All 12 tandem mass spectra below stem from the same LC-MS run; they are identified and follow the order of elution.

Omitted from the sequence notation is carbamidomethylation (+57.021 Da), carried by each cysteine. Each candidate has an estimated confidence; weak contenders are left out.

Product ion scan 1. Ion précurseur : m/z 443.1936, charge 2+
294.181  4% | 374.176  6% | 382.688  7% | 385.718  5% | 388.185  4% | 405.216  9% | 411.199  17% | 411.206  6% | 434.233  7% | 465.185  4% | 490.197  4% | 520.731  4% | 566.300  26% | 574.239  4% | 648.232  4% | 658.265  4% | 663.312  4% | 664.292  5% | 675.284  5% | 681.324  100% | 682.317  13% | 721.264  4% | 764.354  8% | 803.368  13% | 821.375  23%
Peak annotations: 294.181 is y2, 405.216 is y3-NH3, 566.300 is y5, 663.312 is y6-H2O, 664.292 is y6-NH3, 681.324 is y6, 721.264 is b7-H2O, 764.354 is y7-CH4SO
Match: GM[+15.9949]DGSQFK
Match confidence: 90%

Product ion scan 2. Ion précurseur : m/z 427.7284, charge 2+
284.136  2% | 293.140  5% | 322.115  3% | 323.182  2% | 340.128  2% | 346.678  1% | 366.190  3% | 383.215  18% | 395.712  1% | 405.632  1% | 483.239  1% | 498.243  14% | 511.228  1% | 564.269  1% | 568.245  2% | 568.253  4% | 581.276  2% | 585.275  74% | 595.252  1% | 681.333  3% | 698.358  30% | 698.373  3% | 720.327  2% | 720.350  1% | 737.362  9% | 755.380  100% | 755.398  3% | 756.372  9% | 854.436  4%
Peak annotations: 284.136 is y5-H2O++, 293.140 is y5++, 322.115 is int. SDH-H2O, 340.128 is int. SDH, 366.190 is y3-NH3, 383.215 is y3, 498.243 is y4, 568.245 is y5-NH3, 585.275 is y5, 681.333 is y6-NH3, 698.358 is y6, 755.380 is y7
Match: VGLSDHAR
Match confidence: 99%

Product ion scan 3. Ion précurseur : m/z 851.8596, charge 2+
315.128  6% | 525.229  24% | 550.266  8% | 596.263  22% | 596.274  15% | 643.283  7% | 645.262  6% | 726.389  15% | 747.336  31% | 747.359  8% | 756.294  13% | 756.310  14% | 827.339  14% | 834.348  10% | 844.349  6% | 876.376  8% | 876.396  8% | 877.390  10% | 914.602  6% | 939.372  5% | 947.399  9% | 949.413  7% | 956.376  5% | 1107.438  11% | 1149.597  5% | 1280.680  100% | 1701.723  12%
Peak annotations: 315.128 is int. ADQ, 525.229 is b5, 596.263 is b6, 643.283 is y5-NH3, 645.262 is y11-NH3++, 747.336 is y6, 756.294 is b7, 827.339 is b8, 876.376 is y7, 947.399 is y8, 956.376 is b9, 1107.438 is y9
Match: [-17.0265]-QVADQACAESDQQNR
Match confidence: 90%

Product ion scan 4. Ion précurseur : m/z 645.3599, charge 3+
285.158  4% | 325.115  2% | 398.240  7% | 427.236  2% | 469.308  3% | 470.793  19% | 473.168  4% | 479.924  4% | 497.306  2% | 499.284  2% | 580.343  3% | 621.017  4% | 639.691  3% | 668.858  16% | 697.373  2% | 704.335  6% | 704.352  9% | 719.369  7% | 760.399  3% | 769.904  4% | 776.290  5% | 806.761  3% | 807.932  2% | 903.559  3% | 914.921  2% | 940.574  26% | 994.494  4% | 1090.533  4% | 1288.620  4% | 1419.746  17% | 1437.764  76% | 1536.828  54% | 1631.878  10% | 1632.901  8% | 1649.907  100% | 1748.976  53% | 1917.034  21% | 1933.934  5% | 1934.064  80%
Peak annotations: 285.158 is b3, 398.240 is b4, 470.793 is y8++, 497.306 is b5, 580.343 is b6-H2O, 639.691 is prec-NH3+++, 668.858 is y12++, 719.369 is y13++, 760.399 is y14-NH3++, 940.574 is y8, 994.494 is b10, 1090.533 is b11-H2O, 1419.746 is y13-H2O, 1437.764 is y13, 1536.828 is y14, 1631.878 is y15-H2O, 1632.901 is y15-NH3, 1649.907 is y15, 1748.976 is y16, 1934.064 is prec
Match: GQVLVTGHSDNRPIATLR
Match confidence: 90%

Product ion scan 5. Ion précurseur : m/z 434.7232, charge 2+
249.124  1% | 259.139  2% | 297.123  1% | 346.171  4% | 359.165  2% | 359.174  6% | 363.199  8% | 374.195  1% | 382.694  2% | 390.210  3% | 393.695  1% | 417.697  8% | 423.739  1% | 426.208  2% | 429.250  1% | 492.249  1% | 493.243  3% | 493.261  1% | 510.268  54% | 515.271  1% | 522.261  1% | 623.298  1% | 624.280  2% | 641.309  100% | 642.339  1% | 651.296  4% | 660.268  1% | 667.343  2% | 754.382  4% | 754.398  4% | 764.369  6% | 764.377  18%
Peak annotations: 259.139 is y2-NH3, 346.171 is y3-NH3, 359.174 is b3, 363.199 is y3, 426.208 is prec-NH3++, 493.243 is y4-NH3, 510.268 is y4, 623.298 is y5-H2O, 624.280 is y5-NH3, 641.309 is y5, 754.398 is y6
Match: NLMFSTR
Match confidence: 99%

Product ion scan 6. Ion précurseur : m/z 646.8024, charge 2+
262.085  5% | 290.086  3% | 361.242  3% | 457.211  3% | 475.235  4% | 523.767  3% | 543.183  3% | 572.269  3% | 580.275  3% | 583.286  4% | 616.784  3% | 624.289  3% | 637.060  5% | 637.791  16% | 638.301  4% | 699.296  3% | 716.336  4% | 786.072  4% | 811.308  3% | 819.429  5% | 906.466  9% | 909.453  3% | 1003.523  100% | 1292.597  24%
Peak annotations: 262.085 is a2, 290.086 is b2, 361.242 is y3, 543.183 is b5-H2O, 637.791 is prec-H2O++, 819.429 is y7, 906.466 is y8, 1003.523 is y9, 1292.597 is prec
Match: CEPSSNAWTLK
Match confidence: 90%

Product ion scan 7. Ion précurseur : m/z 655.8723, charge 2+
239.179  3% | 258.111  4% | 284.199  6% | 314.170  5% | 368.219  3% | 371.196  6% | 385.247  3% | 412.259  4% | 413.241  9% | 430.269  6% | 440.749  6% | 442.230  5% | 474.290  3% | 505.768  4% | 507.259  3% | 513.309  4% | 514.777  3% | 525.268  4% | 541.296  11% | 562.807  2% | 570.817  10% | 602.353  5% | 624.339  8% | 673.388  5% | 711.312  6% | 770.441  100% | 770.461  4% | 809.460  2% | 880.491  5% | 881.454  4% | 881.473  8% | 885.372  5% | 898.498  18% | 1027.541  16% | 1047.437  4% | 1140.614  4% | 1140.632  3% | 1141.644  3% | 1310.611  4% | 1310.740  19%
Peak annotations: 258.111 is int. EQ, 284.199 is b3, 314.170 is int. ALE, 371.196 is int. LEQ, 385.247 is a4, 413.241 is b4, 440.749 is y8-H2O++, 442.230 is int. ALEQ, 474.290 is y4, 505.768 is y9-NH3++, 525.268 is int. PAQVE, 541.296 is b5, 570.817 is y10++, 602.353 is y5, 624.339 is int. PAQVEV, 673.388 is y6, 770.441 is y7, 880.491 is y8-H2O, 881.473 is y8-NH3, 898.498 is y8, 1027.541 is y9, 1140.632 is y10, 1141.644 is y10 iso1, 1310.740 is prec
Match: VALEQPAQVEVK
Match confidence: 99%

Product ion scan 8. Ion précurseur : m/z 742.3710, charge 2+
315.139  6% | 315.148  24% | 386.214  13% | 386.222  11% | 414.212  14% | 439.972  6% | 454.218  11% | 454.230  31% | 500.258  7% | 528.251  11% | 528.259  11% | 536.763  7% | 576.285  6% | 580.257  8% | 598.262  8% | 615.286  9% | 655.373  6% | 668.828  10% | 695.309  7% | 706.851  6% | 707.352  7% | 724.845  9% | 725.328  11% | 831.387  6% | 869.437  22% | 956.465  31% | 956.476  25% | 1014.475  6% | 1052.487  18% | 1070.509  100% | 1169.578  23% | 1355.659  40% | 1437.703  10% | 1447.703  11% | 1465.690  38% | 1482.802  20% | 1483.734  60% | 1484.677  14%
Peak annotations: 315.148 is b3, 386.222 is a4, 414.212 is b4, 454.230 is y4, 500.258 is a5, 528.259 is b5, 576.285 is y11-H2O++, 598.262 is b6-NH3, 615.286 is b6, 706.851 is y13++, 707.352 is y13++ iso1, 725.328 is b7-H2O, 869.437 is y8, 956.465 is y9, 1052.487 is y10-H2O, 1070.509 is y10, 1169.578 is y11, 1355.659 is y12
Match: AGWVNSQSSLYGSK
Match confidence: 90%

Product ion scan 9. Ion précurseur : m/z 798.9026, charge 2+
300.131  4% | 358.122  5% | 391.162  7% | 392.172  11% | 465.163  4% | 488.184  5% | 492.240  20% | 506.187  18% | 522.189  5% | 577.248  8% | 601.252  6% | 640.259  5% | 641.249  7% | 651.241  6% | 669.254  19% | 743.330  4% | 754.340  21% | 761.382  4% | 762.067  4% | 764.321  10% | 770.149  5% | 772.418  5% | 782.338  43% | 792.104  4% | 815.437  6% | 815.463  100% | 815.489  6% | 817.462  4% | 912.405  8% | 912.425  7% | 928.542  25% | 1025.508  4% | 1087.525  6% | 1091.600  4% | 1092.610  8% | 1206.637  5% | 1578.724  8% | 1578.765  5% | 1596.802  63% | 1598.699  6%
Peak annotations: 391.162 is b4, 465.163 is int. GEDY, 488.184 is b5-H2O, 492.240 is y4, 506.187 is b5, 651.241 is b6-H2O, 669.254 is b6, 754.340 is a7, 764.321 is b7-H2O, 782.338 is b7, 815.463 is y7, 928.542 is y8, 1091.600 is y9, 1206.637 is y10
Match: FGGEDYLPLIDTTR
Match confidence: 90%

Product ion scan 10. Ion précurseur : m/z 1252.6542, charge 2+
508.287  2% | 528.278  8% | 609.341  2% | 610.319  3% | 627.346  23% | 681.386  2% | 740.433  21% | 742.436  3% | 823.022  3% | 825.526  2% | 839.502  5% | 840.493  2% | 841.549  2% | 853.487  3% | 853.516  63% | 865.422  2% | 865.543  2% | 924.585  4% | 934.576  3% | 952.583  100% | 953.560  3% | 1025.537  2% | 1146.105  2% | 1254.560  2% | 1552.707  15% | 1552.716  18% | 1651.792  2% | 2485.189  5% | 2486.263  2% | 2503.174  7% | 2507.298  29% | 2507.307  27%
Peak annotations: 508.287 is y4, 528.278 is b6, 609.341 is b7-H2O, 610.319 is b7-NH3, 627.346 is b7, 740.433 is b8, 825.526 is a9, 853.516 is b9, 924.585 is a10, 934.576 is b10-H2O, 952.583 is b10, 1552.716 is y14, 1651.792 is y15
Match: SGAQLAVLLVPTTGDDSIEEYAVR
Match confidence: 90%

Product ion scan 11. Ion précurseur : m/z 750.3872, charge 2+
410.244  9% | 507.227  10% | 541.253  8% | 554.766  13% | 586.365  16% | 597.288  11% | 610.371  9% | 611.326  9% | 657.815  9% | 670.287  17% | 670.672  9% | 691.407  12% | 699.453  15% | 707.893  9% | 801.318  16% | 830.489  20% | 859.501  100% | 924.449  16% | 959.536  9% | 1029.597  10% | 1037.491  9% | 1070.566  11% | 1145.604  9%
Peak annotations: 541.253 is b5, 586.365 is y5, 670.287 is b6, 699.453 is y6, 801.318 is b7, 830.489 is y7, 959.536 is y8, 1070.566 is y9-NH3
Match: [-17.0265]-QMLGQEMLIGQLR
Match confidence: 90%

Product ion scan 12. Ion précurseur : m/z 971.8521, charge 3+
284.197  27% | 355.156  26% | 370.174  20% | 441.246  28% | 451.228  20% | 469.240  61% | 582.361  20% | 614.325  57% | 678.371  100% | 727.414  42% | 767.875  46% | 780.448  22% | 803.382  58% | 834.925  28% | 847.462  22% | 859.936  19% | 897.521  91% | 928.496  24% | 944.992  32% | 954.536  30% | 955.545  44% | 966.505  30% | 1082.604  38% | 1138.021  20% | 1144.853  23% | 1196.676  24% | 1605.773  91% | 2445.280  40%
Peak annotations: 284.197 is int. ILG, 370.174 is b4, 441.246 is a5, 451.228 is b5-H2O, 469.240 is b5, 614.325 is y6, 727.414 is y7, 847.462 is b9, 897.521 is y9, 954.536 is y10, 1082.604 is y12, 1605.773 is b16, 2445.280 is y25
Match: NPSAVPIPAANNMEQAILGAGGILPVGDAR
Match confidence: 90%

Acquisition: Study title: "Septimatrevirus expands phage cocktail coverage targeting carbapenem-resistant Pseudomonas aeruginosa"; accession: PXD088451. Digestion was done with trypsin. Spectrometer: timsTOF HT.